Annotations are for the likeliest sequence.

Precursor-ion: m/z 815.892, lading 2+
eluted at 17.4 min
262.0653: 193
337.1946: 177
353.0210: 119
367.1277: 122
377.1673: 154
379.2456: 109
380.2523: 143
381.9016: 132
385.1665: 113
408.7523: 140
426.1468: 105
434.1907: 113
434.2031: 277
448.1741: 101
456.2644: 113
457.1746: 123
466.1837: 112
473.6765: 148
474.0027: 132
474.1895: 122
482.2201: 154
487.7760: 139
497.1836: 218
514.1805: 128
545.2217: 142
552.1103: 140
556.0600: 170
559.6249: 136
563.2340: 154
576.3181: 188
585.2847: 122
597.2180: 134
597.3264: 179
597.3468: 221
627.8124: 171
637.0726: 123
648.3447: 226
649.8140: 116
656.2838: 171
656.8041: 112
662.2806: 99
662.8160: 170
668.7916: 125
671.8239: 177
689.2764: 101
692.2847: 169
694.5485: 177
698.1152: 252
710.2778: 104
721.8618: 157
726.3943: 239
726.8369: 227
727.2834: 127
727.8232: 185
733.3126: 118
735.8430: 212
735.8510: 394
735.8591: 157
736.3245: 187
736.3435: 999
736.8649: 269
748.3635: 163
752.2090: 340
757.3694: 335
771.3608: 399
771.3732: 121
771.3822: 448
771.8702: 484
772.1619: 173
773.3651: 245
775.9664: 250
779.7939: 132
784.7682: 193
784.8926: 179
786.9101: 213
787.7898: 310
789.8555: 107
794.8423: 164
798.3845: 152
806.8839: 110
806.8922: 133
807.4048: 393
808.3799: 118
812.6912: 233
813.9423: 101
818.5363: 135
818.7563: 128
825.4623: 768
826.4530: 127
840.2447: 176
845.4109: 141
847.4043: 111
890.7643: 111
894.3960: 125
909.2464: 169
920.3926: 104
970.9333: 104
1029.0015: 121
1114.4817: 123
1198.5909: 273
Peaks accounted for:
mz,ion
377.1673,y4
434.1907,y5 +G
563.2340,y6 +E
692.2847,y7 +E
337.1946,b3 +HKA
597.3468,b5 +FL
726.3943,b6 +E
825.4623,b7 +V
627.8124,b11++
735.8430,b13++ +SE
771.3608,b14++ +A
545.2217,y6-H2O
662.8160,b12-NH3++
726.8369,b13-H2O++
806.8839,parent-H2O++
Peptide matches:
* HKAFLEVNEEGSEAA | very high
Calculated monoisotopic mass: 1629.7635 Da
Share of listed intensity explained: 18%
Bonds covered: 10 of 14
Order taken from the database: H1-A3, F4-L5, S12-E13

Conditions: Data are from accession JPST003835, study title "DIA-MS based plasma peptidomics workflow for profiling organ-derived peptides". Taxon: Mus musculus. Conditions of this sample: material: liver; extract: endogenous peptide extract. The analysis was done without digesting the sample with a protease. Instrument = timsTOF HT.